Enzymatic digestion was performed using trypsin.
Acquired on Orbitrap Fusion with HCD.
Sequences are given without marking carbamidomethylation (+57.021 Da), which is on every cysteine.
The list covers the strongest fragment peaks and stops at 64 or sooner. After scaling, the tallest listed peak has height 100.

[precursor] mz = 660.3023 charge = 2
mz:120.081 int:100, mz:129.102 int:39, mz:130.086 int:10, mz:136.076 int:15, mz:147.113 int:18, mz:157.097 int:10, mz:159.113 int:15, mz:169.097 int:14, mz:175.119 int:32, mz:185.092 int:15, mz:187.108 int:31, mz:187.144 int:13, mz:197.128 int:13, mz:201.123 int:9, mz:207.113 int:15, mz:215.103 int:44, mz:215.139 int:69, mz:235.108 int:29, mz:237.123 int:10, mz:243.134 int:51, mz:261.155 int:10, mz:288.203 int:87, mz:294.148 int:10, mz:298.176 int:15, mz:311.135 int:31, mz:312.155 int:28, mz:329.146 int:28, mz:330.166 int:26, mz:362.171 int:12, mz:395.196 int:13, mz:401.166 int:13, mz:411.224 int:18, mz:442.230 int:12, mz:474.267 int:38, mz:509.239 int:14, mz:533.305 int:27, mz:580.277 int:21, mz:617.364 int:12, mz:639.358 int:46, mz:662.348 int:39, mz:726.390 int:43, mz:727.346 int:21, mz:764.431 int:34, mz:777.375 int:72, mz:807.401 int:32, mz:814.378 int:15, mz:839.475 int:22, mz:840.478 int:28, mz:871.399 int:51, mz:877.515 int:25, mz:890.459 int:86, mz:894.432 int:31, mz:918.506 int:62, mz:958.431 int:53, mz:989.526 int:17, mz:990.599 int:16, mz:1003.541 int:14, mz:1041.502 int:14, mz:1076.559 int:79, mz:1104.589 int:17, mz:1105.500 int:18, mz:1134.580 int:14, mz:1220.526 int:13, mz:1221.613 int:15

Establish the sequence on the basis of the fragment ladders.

The precursor, m/z 660.3023 with charge state 2+, has neutral mass 1318.590 Da.

y series, read from the C-terminus, starting from water plus a proton (19.018):
y1 147.113: +128.095 = K
y2 294.148: +147.035 = M(+15.99)
y3 395.196: +101.048 = T
y4 509.239: +114.043 = N
y5 580.277: +71.038 = A
y6 727.346: +147.069 = F
y7 814.378: +87.032 = S
y8 871.399: +57.021 = G
y9 958.431: +87.032 = S
y10 1105.500: +147.069 = F
y11 1220.526: +115.026 = D
Intact peptide (MH+) less the final y ion: 99.07 = V

b ions in order from the N-terminus, measured from a proton (1.007):
b2 215.103: +214.096 = a gap that may be D + V (this step gives no order)
b3 362.171: +147.068 = F

matched_peptide = VDFSGSFANTM(ox)K; calculated_mass = 1318.586 Da.

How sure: near certain
Identified fragments:
120.081	Imm-F
958.431	y(9)
871.399	y(8)
215.103	b(2)
129.102	y(1)-18
807.401	y(8)-64
187.108	a(2)
894.432	y(9)-64
580.277	y(5)
727.346	y(6)
1105.500	y(10)
147.113	y(1)
814.378	y(7)
1041.502	y(10)-64
509.239	y(4)
395.196	y(3)
1220.526	y(11)
362.171	b(3)
130.086	y(1)-17
294.148	y(2)
Probable second peptide in the scan: ITTYLSPGGPGVR/2 at m/z 659.36, with y(1) 175.119, b(2) 215.139, y(7) 639.358, y(8) 726.390, y(9) 839.475, b(9) 890.459